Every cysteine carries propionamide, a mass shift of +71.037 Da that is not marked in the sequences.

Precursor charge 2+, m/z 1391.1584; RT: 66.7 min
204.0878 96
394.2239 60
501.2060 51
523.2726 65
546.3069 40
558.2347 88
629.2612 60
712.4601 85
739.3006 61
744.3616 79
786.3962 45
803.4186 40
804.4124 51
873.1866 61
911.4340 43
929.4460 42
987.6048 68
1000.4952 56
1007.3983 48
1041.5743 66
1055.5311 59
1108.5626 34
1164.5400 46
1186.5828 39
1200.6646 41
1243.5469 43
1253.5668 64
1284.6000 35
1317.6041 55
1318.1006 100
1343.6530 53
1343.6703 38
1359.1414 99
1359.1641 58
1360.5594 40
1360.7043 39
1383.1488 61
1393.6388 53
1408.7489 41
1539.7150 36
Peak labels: b4 = 501.21, internal-PANQM(+15.99) = 558.23, y7-NH3 = 786.40, y7 = 803.42, b8-H2O = 911.43, b8 = 929.45, b9 = 1000.50, y10 = 1253.57, b23^2 = 1318.10, b12 = 1343.65, y13 = 1539.72
Assignment: AYHEQ(+0.98)LSVAEITNACFEPANQM(+15.99)VK, possible, 40%; AYHEQLSVAEITNACFEPANQM(+15.99)VK picked at isotope +1, unlikely, 5%; something unlisted, possible, 55%
Neutral mass: 2780.302 Da

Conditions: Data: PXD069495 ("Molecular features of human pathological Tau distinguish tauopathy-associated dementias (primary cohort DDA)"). This sample is of Homo sapiens origin. Sample conditions: material: cerebral cortex; clinical group: Alzheimer disease; extract: sarkosyl-insoluble fraction. enzyme=trypsin. The spectra were recorded on timsTOF Pro.